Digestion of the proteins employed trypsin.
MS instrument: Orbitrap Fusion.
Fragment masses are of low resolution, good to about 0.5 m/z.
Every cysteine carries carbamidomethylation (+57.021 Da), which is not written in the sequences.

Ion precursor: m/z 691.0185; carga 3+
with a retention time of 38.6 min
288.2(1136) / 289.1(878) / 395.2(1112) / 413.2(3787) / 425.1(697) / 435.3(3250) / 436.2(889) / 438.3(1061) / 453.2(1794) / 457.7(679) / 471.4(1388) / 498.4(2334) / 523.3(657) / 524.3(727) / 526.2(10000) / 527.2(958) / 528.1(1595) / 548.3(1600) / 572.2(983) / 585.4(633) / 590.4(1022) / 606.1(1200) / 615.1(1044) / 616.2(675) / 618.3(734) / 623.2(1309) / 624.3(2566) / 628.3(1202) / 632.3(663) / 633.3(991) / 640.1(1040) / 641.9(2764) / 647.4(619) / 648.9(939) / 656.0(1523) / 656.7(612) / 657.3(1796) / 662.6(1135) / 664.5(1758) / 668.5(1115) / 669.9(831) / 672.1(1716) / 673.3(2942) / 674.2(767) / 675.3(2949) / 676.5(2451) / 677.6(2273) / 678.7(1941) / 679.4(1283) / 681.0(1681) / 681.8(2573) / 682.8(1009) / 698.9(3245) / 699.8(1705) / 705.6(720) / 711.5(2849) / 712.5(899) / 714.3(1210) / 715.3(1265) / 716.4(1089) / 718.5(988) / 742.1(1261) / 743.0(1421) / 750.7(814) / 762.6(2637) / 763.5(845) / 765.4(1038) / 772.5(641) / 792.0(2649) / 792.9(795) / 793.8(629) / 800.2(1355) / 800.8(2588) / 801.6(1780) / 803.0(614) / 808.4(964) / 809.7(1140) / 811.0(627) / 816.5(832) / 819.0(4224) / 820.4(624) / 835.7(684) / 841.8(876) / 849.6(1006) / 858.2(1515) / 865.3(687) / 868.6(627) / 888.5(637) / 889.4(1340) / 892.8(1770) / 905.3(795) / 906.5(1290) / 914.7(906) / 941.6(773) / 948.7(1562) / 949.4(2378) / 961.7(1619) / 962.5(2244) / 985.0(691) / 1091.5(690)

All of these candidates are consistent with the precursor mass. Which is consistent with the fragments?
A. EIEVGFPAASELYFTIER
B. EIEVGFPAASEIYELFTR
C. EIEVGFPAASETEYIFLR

Answer: C (EIEVGFPAASETEYIFLR).

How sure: 99%
Matched peaks: 819.0 b15++ | 435.3 y3 | 698.9 y12++ | 675.3 b6 | 711.5 y5 | 762.6 b14++ | 453.2 b4-H2O | 892.8 b16++ | 681.0 b13++ | 548.3 y4 | 471.4 b4 or y7++ | 288.2 y2 | 615.1 y10++ | 712.5 y5 M+1 | 436.2 y3 M+1 | 941.6 y7 | 457.7 b9++